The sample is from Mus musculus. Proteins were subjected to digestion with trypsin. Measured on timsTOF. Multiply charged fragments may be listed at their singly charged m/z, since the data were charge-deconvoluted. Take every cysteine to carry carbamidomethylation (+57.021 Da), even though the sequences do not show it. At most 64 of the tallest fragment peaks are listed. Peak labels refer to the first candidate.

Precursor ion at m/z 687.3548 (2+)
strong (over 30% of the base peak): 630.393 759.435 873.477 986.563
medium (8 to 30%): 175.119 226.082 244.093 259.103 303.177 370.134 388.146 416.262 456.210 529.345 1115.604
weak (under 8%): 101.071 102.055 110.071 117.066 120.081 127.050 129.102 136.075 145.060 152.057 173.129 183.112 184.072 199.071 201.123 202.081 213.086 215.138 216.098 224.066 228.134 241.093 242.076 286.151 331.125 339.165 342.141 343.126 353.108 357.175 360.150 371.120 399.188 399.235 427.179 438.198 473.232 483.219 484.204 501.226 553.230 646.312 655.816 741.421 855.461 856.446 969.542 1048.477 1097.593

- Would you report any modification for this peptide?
  No reportable modification.

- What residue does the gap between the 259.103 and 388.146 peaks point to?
  The peaks are 129.043 apart, matching glutamate (E) with residue mass 129.043.

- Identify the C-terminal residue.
  Arginine (R).

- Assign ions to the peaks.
  873.477 (y7), 986.563 (y8), 630.393 (y5), 759.435 (y6), 244.093 (internal NE), 416.262 (y3), 175.119 (y1), 303.177 (y2), 529.345 (y4), 388.146 (b4), 1115.604 (y9), 226.082 (internal NE-H2O), 370.134 (b4-H2O), 259.103 (b3), 216.098 (internal NE-CO), 357.175 (internal NEL), 856.446 (y7-NH3), 360.150 (a4), 855.461 (y7-H2O), 371.120 (b4-NH3), 286.151 (y2-NH3), 145.060 (b2), 473.232 (a5), 202.081 (internal SN), 242.076 (b3-NH3), 501.226 (b5), 741.421 (y6-H2O), 102.055 (imm. E), 339.165 (internal NEL-H2O), 241.093 (b3-H2O), 101.071 (imm. Q), 127.050 (b2-H2O), 215.138 (internal TL), 969.542 (y8-NH3), 399.235 (y3-NH3), 484.204 (b5-NH3), 1097.593 (y9-H2O), 331.125 (internal SNE), 228.134 (internal LN), 184.072 (internal SN-H2O), 117.066 (a2), 483.219 (b5-H2O)

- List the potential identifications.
  GSNELNETLLQR
Reliability: 0.99

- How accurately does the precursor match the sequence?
  theoretical_mz=687.3546; error=+0.3 ppm.